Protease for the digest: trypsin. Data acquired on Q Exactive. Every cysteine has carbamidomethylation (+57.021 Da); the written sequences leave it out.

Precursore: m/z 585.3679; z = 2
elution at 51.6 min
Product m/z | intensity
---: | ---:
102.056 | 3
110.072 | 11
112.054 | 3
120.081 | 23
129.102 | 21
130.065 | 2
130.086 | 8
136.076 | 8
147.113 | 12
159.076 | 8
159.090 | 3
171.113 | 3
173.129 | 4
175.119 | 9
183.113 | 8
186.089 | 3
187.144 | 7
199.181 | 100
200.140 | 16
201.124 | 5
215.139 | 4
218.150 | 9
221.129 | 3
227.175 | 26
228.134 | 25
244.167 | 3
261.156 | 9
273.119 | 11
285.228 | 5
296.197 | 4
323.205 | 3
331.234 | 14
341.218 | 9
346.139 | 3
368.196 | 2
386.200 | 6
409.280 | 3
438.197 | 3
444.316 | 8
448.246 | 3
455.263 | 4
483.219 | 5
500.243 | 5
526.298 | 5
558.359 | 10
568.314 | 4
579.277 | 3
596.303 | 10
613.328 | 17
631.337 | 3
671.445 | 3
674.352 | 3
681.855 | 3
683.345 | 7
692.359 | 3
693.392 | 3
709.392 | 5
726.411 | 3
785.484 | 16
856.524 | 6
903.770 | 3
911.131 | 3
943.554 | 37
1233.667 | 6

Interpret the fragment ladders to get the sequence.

Converting the precursor at m/z 585.3679 (2+) to neutral mass gives 1168.721 Da.

y series (read from the C-terminus; start 19.018, water plus a proton):
y1 147.113: +128.095 = K
y2 218.150: +71.037 = A
y3 331.234: +113.084 = L/I
y4 444.316: +113.082 = L/I
y5 558.359: +114.043 = N
y6 671.445: +113.086 = L/I
y7 785.484: +114.039 = N
y8 856.524: +71.040 = A
y9 943.554: +87.030 = S
Step from the final y ion to the whole peptide (MH+): 226.17 = maybe L/I + L/I

For the b series, read from the N-terminus and start from a proton (1.007):
b2 227.175: +226.168 = maybe L/I + L/I
b? 726.411: +499.236 = an unresolved gap

That gives (226.168 Da)SANLNLLAK; these steps do not settle the rest. Read L as L or I.

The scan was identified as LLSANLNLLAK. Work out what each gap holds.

226.168: LL, 226.168 by calculation
The whole peptide comes to 1168.718 Da, against 1168.721 measured.

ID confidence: 99%
Fragment assignments:
mz,ion
147.113,y1+ +K
218.150,y2+ +A
331.234,y3+ +L
444.316,y4+ +L
558.359,y5+ +N
671.445,y6+ +L
785.484,y7+ +N
856.524,y8+ +A
943.554,y9+ +S
227.175,b2+ +LL
726.411,b7+
129.102,y1-H2O+
130.086,y1-NH3+
200.140,y2-H2O+
201.124,y2-NH3+
296.197,b3-H2O+
709.392,b7-NH3+
199.181,a2+
159.076,int SA
186.089,int AN
228.134,int NL
273.119,int SAN
341.218,int LNL
386.200,int LSAN
455.263,int NLNL